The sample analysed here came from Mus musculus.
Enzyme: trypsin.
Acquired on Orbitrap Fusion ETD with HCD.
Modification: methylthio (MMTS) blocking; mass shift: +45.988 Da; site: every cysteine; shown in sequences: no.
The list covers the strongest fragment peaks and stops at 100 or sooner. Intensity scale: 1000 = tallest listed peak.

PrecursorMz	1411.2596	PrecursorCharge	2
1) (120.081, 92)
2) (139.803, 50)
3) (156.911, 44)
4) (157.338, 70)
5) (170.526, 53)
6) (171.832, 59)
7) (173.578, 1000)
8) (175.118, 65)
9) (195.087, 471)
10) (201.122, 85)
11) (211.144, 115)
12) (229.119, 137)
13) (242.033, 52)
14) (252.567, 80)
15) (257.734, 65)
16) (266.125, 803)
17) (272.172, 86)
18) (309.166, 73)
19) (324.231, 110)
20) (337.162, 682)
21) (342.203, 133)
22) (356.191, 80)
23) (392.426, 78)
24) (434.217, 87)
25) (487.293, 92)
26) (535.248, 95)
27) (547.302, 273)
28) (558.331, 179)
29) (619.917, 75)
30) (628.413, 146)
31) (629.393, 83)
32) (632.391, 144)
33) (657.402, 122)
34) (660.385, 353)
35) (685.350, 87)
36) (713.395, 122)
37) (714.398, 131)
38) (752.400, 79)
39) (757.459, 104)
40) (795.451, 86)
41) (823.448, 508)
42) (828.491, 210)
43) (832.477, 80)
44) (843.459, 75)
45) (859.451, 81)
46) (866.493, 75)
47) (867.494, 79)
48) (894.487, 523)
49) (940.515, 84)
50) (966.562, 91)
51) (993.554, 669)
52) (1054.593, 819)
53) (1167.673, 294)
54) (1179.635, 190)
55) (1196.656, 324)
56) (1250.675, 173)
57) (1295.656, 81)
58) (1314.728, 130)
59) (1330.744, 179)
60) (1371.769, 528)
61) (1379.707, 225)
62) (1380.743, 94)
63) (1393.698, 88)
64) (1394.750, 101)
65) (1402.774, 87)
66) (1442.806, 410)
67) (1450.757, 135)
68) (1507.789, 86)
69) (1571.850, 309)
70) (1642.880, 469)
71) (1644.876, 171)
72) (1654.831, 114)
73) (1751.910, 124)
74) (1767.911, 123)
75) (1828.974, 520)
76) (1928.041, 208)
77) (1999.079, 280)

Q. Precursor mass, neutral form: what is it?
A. By the relation M = (m/z − 1.00728) × 2, M is 2820.505 Da.

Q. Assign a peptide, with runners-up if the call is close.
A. GHAAPILYAVWAEAGFLPEAELLNLR - firm, 99%

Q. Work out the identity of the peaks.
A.
ion	m/z
F immonium	120.08
y1	175.12
b2	195.09
internal PI	211.14
b3	266.13
a4	309.17
internal PIL	324.23
b4	337.16
b5	434.22
internal PILY	487.29
b6	547.30
internal PILYA	558.33
y5	628.41
a7	632.39
internal PILYAV	657.40
b7	660.39
y13-NH3(2+)	713.40
y6	757.46
a8	795.45
b8	823.45
y7	828.49
a9	866.49
a9+i	867.49
b9	894.49
y8-NH3	940.52
b10	993.55
y9	1054.59
y10	1167.67
b11	1179.64
b12	1250.68
y11	1314.73
y12	1371.77
b13	1379.71
y13	1442.81
b14	1450.76
b15	1507.79
y14	1571.85
y15	1642.88
b16	1654.83
b17	1767.91
y16	1828.97
y17	1928.04
y18	1999.08

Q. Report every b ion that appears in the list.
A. b2, b3, b4, b5, b6, b7, b8, b9, b10, b11, b12, b13, b14, b15, b16 and b17.